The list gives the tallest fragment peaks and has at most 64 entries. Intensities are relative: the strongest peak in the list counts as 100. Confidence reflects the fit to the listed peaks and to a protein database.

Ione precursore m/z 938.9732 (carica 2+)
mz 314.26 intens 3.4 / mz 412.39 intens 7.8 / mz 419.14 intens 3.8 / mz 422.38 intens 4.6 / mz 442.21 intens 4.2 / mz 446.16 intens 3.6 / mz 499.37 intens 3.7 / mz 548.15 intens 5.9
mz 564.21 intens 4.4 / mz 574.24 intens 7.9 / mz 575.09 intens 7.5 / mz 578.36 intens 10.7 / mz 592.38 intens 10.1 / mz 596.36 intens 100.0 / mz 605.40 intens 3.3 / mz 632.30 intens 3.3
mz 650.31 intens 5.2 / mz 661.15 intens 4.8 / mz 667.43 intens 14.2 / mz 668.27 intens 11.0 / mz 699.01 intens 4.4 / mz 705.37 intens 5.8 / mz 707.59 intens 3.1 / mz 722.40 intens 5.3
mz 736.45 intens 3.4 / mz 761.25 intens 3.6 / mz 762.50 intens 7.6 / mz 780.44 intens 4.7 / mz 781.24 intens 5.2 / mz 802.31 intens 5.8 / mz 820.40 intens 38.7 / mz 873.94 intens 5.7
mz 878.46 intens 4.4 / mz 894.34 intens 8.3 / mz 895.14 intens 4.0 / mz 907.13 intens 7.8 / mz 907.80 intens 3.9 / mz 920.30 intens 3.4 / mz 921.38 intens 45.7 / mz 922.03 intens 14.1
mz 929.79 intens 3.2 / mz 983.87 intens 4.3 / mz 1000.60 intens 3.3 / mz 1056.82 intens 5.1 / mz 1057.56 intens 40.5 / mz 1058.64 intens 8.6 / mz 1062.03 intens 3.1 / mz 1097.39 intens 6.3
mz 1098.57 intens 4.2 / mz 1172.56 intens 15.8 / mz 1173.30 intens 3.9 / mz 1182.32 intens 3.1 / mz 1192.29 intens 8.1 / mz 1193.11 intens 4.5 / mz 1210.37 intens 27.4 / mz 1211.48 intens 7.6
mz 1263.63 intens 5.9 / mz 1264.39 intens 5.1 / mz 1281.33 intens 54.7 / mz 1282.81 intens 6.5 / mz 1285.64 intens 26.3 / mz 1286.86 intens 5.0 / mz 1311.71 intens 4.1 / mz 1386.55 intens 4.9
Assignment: (pyro)-QQNHTLDYNLAPGPLGR
Probability correct: 99%
Also possible: nothing close
Modified residues: cyclisation to pyroglutamate on the N-terminus; Molecular formula: C82H125N25O26; Precursor error: +4.8 ppm; Explained intensity: 66%; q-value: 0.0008; Protein match: Delta-like protein 4 (DLL4, Q9NR61); Protein positions: 608-624; Taxon: Homo sapiens; Order not shown by the fragments: Q1-H4, P14-R17
Annotated peaks: y4 442.21, y5 499.37, a5 564.21, b5-18 574.24, y6-18 578.36, b5 592.38, y6 596.36, y7-17 650.31, y7 667.43, b6 705.37, y8 780.44, b7-18 802.31, b7 820.40, y9 894.34, y9 M+1 895.14, y10 1057.56, y10 M+1 1058.64, b9 1097.39, b9 M+1 1098.57, y11 1172.56, b10-18 1192.29, b10-18 M+1 1193.11, b10 1210.37, b10 M+1 1211.48, b11-18 1263.63, b11 1281.33, y12 1285.64, y13 1386.55

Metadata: Organism of origin: Homo sapiens. Conditions of this sample: material: cultured cells; health: colorectal cancer; mixed cell lines: SW480 (non-metastatic) and SW620 (metastatic). Protease used: trypsin. The instrument in this experiment was LTQ Orbitrap Velos. The fragment scans are low resolution (about ±0.5 m/z).